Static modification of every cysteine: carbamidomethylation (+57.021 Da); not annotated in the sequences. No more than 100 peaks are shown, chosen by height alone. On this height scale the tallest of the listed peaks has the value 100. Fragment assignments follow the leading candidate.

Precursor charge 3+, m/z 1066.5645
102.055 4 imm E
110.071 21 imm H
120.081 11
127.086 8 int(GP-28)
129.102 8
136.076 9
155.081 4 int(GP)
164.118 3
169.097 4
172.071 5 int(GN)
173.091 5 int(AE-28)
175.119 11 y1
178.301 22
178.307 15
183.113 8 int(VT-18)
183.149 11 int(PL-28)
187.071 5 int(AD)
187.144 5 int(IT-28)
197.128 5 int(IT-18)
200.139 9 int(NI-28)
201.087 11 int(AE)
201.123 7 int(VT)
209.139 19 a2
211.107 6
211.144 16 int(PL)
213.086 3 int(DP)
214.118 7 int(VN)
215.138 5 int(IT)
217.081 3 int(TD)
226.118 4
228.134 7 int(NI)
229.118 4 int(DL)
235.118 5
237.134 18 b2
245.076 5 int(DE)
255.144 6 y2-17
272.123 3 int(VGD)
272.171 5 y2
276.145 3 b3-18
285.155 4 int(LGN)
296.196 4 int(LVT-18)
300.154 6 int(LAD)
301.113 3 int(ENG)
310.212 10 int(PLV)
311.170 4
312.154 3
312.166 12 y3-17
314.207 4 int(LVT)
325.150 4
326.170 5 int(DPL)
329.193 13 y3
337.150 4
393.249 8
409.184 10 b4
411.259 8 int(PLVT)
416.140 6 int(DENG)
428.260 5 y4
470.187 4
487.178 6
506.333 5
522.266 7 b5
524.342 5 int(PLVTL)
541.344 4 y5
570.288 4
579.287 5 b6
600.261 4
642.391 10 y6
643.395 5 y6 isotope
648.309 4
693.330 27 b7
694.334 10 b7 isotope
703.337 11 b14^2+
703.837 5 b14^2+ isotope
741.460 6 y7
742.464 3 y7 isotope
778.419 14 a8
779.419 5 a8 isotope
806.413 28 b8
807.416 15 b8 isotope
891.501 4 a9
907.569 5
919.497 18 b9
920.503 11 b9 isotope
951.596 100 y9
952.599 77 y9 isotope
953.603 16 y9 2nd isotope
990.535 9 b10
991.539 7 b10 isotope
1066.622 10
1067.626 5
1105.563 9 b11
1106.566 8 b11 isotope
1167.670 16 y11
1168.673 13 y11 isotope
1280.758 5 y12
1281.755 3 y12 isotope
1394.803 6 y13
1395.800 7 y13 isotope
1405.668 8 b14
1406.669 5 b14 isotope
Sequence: HVGDLGNILADENGVAEVNITDPLVTLVGPR
Posterior probability: 99%
Other contenders: n/a
Calculated mass: 3196.6728 Da | Intensity explained: 84% | Cleavages seen: 21 of 30 | Source protein: superoxide dismutase (O3P69_010509, A0AAW0TTE9) | Species: Scylla paramamosain

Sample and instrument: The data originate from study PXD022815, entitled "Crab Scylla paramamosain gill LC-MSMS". Material from Scylla paramamosain was analysed. Protease for the digest: trypsin. How were the spectra acquired? On Orbitrap Fusion Lumos, using HCD.